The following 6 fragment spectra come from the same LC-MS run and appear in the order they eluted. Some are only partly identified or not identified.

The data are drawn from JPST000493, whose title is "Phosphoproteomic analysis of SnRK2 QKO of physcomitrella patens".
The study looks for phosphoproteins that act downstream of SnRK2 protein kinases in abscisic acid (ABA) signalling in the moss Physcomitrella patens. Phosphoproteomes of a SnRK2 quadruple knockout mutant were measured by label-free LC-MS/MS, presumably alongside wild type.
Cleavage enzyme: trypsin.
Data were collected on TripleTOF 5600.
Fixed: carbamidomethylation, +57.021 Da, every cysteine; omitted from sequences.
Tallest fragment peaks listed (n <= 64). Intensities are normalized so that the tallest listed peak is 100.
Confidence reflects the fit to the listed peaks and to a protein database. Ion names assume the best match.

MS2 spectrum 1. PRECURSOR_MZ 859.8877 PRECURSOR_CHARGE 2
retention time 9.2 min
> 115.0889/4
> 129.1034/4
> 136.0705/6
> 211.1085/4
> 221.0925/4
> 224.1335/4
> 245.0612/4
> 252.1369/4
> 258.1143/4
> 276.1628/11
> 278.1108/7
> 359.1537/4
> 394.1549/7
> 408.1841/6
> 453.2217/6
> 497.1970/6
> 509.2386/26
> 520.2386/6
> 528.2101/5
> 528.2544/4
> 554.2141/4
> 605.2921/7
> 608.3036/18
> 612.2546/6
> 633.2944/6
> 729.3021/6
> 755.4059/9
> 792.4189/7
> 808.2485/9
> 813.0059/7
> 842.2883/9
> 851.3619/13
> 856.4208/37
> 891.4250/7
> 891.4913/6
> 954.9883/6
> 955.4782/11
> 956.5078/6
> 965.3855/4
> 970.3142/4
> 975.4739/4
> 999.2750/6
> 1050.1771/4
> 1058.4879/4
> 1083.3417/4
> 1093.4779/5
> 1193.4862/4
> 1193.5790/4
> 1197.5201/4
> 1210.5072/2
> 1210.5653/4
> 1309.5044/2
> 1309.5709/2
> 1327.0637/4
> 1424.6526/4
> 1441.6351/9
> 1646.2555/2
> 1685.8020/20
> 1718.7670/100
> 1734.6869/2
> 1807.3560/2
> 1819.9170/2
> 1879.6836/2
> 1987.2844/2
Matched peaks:
- y3 +M[Oxidation]NK, 408.1841
- y4 +T, 509.2386
- y5 +V, 608.3036
- y7 +TF, 856.4208
- y8 +V, 955.4782
- y12, 1441.6351
- b2 +YN, 278.1108
- b10, 1210.5072
- y7-CH4SO, 792.4189
- y11-NH3, 1309.5709
- y12-NH3, 1424.6526
- b9-H2O, 1093.4779
- b10-NH3, 1193.4862
- precursor-NH3^2, 851.3619
Sequences that fit:
1. YNDENQVTFVTM[Oxidation]NK	90%
Molecular formula: C73H111N19O27S
Precursor mass error: -0.5 ppm
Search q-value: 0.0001

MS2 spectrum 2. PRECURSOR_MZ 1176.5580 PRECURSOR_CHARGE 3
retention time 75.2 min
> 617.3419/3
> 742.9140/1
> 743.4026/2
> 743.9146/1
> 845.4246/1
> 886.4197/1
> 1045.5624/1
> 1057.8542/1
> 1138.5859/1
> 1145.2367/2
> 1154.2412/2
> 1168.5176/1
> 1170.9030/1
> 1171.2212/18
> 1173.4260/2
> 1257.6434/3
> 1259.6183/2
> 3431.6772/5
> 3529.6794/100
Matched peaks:
- y6, 617.3419
- y10, 1045.5624
- y12 +PD, 1257.6434
- y14^2 +VK, 742.9140
- precursor-NH3^3, 1170.9030
Sequences that fit:
1. ETEPQTEDEAPRAPS[Phospho]PIDVKPDSLLDGNSLAR	40%
2. ET[Phospho]EPQTEDEAPRAPSPIDVKPDSLLDGNSLAR	10%
3. ETEPQT[Phospho]EDEAPRAPSPIDVKPDSLLDGNSLAR	5%

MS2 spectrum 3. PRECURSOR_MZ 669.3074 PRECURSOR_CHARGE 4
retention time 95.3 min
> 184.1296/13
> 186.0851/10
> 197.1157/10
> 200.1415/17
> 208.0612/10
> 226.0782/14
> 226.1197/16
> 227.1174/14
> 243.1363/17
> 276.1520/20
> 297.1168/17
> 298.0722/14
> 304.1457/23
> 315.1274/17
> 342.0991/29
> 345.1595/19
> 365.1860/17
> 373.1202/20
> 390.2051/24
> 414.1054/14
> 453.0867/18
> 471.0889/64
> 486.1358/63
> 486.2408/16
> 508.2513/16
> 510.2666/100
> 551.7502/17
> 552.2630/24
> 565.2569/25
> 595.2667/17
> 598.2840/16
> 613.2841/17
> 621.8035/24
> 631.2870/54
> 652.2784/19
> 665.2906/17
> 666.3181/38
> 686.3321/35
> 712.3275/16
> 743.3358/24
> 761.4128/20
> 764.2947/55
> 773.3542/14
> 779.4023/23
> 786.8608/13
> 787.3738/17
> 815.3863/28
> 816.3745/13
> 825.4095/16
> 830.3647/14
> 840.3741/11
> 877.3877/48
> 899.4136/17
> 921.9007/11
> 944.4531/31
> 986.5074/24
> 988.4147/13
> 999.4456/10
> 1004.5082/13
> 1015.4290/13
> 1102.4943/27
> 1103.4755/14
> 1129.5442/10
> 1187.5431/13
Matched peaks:
- y2 +EK, 276.1520
- y4 +PH, 510.2666
- y6 +SS[Phospho], 764.2947
- y7 +L, 877.3877
- y9 +PQ, 1102.4943
- y9^2, 551.7502
- y10^2 +S, 595.2667
- y11^2 +N, 652.2784
- y13^2 +LE, 773.3542
- y14^2 +N, 830.3647
- b7, 815.3863
- b10^2 +EAN, 565.2569
- b11^2 +L, 621.8035
- b12^2 +E, 686.3321
- b13^2 +N, 743.3358
- b14^2 +S, 786.8608
- b16^2 +PQ, 899.4136
- y6-H3PO4, 666.3181
- y7-H3PO4, 779.4023
- y7-H3PO4^2, 390.2051
- y8-NH3, 988.4147
- y9-H3PO4, 1004.5082
- y16-NH3^2, 921.9007
- b5-NH3, 598.2840
- b11-NH3^2, 613.2841
- NA internal, 186.0851
- PQ internal, 226.1197
- NAE-H2O internal, 297.1168
- NAE internal, 315.1274
Sequences that fit:
1. KKEDNAEEANLENSPQLSS[Phospho]PHEK	95%
Molecular formula: C107H173N32O46P
Precursor mass error: +3.2 ppm

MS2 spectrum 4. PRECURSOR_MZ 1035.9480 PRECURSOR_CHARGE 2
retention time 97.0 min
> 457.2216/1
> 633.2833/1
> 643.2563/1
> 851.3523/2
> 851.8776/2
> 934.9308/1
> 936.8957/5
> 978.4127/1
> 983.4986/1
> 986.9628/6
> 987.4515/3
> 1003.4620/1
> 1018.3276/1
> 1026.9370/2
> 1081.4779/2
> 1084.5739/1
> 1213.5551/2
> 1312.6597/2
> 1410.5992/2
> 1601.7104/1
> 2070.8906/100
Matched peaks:
- y9, 1081.4779
- y12 +VET, 1410.5992
- y16^2, 934.9308
- y9-H3PO4, 983.4986
- y12-H3PO4, 1312.6597
- b6-H2O, 643.2563
- precursor-H3PO4^2, 986.9628
- precursor-H2O^2, 1026.9370
- precursor, 2070.8906
Sequences that fit:
1. SDTEDIVETPNSSRS[Phospho]PEK	40%
2. SDTEDIVETPNSS[Phospho]RSPEK	10%
3. SDTEDIVETPNS[Phospho]SRSPEK	10%

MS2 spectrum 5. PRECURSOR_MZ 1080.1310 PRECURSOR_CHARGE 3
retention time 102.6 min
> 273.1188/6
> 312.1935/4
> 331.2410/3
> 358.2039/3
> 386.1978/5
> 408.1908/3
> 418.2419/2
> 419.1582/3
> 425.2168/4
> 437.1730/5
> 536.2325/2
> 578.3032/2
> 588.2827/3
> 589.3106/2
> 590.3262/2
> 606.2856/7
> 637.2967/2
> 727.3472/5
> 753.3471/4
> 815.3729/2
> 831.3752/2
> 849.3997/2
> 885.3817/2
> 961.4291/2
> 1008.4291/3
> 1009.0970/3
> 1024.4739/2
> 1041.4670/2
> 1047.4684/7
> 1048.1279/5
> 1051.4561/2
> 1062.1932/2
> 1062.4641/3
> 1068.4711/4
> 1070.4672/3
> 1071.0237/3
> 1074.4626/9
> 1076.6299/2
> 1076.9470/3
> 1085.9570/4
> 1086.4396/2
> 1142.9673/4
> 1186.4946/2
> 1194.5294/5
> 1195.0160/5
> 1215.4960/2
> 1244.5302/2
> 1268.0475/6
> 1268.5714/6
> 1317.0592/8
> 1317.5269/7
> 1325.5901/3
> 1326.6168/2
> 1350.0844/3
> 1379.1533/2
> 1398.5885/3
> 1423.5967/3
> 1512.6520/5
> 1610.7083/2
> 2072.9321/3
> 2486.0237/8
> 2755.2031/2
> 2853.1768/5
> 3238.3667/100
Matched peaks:
- y5, 589.3106
- y8 +EQD, 961.4291
- y12, 1423.5967
- y19^2, 1085.9570
- y20^2 +N, 1142.9673
- y21^2 +S, 1186.4946
- y23 +GG, 2486.0237
- y24^2 +F, 1317.0592
- y25^2 +Y, 1398.5885
- y26 +G, 2853.1768
- y28^3 +GL, 1008.4291
- b3 +SQG, 273.1188
- b4 +L, 386.1978
- b6 +GY, 606.2856
- b7 +F, 753.3471
- b11, 1068.4711
- b15, 1512.6520
- y7-NH3, 815.3729
- y7-NH3^2, 408.1908
- y11-H3PO4, 1268.5714
- y12-H3PO4, 1325.5901
- y19-H3PO4, 2072.9321
- y19-H2O^2, 1076.9470
- y23-H3PO4^2, 1194.5294
- y24-H3PO4^2, 1268.0475
- y26-H3PO4, 2755.2031
- b5-H2O, 425.2168
- b6-H2O, 588.2827
- b9-H2O, 849.3997
- b11-NH3, 1051.4561
- precursor-H3PO4^3, 1047.4684
- precursor-NH3^3, 1074.4626
- precursor, 3238.3667
Sequences that fit:
1. SQGLGYFGGSNPFEAATMGS[Phospho]THEQDEEALK	45%
2. SQGLGYFGGSNPFEAATMGST[Phospho]HEQDEEALK	40%

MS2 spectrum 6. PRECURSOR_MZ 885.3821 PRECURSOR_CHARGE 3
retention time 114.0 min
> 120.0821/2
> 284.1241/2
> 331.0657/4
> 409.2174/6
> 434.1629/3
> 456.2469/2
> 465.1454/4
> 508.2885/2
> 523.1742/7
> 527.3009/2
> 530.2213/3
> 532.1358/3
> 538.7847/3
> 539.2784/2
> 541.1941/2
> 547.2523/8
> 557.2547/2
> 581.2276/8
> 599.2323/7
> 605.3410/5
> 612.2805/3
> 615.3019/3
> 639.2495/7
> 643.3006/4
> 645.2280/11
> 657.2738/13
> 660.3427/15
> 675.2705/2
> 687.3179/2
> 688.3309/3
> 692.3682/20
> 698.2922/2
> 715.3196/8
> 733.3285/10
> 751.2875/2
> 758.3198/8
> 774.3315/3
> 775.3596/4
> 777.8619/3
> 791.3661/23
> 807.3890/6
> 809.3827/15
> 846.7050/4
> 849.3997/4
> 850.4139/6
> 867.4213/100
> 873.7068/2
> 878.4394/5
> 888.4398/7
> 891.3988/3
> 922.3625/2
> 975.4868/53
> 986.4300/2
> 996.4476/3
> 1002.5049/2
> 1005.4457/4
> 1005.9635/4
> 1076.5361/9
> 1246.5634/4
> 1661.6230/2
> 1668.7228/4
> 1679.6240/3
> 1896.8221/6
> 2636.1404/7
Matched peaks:
- y3 +SFR, 409.2174
- y4 +V, 508.2885
- y5 +P, 605.3410
- y6 +S, 692.3682
- y7 +D, 807.3890
- y8 +A, 878.4394
- y9 +P, 975.4868
- y10 +T, 1076.5361
- y11^2 +M[Oxidation], 612.2805
- y15, 1668.7228
- y16^2 +L, 891.3988
- y17 +D, 1896.8221
- y18^2 +L, 1005.4457
- b2 +S[Phospho]Y, 331.0657
- b4 +SN, 532.1358
- b5 +L, 645.2280
- b6 +L, 758.3198
- b8 +DL, 986.4300
- b14, 1679.6240
- y18-H2O^2, 996.4476
- b4-H3PO4, 434.1629
- b5-H3PO4, 547.2523
- b6-H3PO4, 660.3427
- b7-H3PO4, 775.3596
- b8-H3PO4, 888.4398
- b9-H3PO4, 1002.5049
- b11-H3PO4, 1246.5634
- b14-H2O, 1661.6230
- PAD internal, 284.1241
- NLLD internal, 456.2469
- imm F, 120.0821
Sequences that fit:
1. S[Phospho]YSNLLDLNEDSM[Oxidation]TPADSPVSFR	85%
2. SYS[Phospho]NLLDLNEDSM[Oxidation]TPADSPVSFR	15%
Molecular formula: C109H169N28O45PS
Precursor mass error: -0.4 ppm
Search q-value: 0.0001